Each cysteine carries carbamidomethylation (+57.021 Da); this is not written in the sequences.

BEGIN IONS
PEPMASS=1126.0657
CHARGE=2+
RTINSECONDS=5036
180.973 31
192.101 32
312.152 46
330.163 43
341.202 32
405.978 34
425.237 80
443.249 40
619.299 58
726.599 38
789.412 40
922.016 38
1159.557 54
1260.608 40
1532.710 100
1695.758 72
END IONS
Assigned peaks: y6 at 619.299, y8 +GL at 789.412, y12 at 1159.557, y13 +T at 1260.608, y16 +GSQ at 1532.710, y17 +Y at 1695.758, b3 +EVT at 330.163, b4 +I at 443.249, b3-H2O at 312.152, b4-H2O at 425.237
Putative peptide: EVTILYGSQTGNAQGLAENTGK (good, 90%)
Mods: none
Molecular formula: C95H155N27O36
Theoretical neutral mass: 2250.1128 Da
Precursor error: +1.8 ppm
Matched intensity: 74%
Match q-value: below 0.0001
Precursor neutral mass: 2250.117 Da
Stretches of unproven order: E1-T3, G7-Q9, G11-Q14, G15-L16, A17-K22

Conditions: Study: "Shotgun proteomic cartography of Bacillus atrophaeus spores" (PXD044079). Sample: Bacillus atrophaeus ATCC 9372. Recorded for this sample: strain: ATCC 9372; material: spores; extract: SDS-PAGE single band, trypsin digest. For digestion, trypsin was used. Analysis was carried out on Q Exactive HF.